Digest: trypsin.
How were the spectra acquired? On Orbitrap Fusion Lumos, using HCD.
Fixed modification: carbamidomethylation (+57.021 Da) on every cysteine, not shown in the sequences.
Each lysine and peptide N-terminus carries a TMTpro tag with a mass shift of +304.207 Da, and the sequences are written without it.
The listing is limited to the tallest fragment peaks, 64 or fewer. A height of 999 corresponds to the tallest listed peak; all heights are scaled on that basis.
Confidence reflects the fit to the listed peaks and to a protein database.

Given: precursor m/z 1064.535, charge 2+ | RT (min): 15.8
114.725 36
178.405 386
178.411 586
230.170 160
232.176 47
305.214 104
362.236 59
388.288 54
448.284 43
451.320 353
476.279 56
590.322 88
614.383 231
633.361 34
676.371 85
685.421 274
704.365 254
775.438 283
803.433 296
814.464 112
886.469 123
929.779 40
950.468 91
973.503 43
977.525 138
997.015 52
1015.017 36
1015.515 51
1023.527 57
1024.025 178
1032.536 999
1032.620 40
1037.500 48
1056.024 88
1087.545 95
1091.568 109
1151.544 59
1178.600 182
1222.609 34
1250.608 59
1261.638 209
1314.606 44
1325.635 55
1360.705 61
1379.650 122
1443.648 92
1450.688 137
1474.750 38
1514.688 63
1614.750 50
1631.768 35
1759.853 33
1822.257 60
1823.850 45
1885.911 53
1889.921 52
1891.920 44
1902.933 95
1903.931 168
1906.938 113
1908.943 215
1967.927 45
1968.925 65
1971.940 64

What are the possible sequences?
GNNNVM[Oxidation]SNYEAYK
Reliability: 99%

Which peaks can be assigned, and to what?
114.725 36 n/a
178.405 386 n/a
178.411 586 n/a
230.170 160 n/a
232.176 47 n/a
305.214 104 tag ion
362.236 59 b1
388.288 54 n/a
448.284 43 a2
451.320 353 y1
476.279 56 b2
590.322 88 b3
614.383 231 y2
633.361 34 n/a
676.371 85 a4
685.421 274 y3
704.365 254 b4
775.438 283 a5
803.433 296 b5
814.464 112 y4
886.469 123 b6-CH4SO
929.779 40 n/a
950.468 91 b6
973.503 43 b7-CH4SO
977.525 138 y5
997.015 52 n/a
1015.017 36 n/a
1015.515 51 n/a
1023.527 57 n/a
1024.025 178 n/a
1032.536 999 precursor-CH4SO++
1032.620 40 n/a
1037.500 48 b7
1056.024 88 precursor-NH3++
1087.545 95 b8-CH4SO
1091.568 109 y6
1151.544 59 b8
1178.600 182 y7
1222.609 34 n/a
1250.608 59 b9-CH4SO
1261.638 209 y8-CH4SO
1314.606 44 b9
1325.635 55 y8
1360.705 61 y9-CH4SO
1379.650 122 b10-CH4SO
1443.648 92 b10
1450.688 137 b11-CH4SO
1474.750 38 y10-CH4SO
1514.688 63 b11
1614.750 50 n/a
1631.768 35 n/a
1759.853 33 n/a
1822.257 60 n/a
1823.850 45 n/a
1885.911 53 n/a
1889.921 52 n/a
1891.920 44 n/a
1902.933 95 n/a
1903.931 168 n/a
1906.938 113 n/a
1908.943 215 n/a
1967.927 45 n/a
1968.925 65 n/a
1971.940 64 n/a

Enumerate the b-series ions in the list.
b1, b2, b3, b4, b5, b6, b7, b8, b9, b10 and b11.

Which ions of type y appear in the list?
y1, y2, y3, y4, y5, y6, y7 and y8.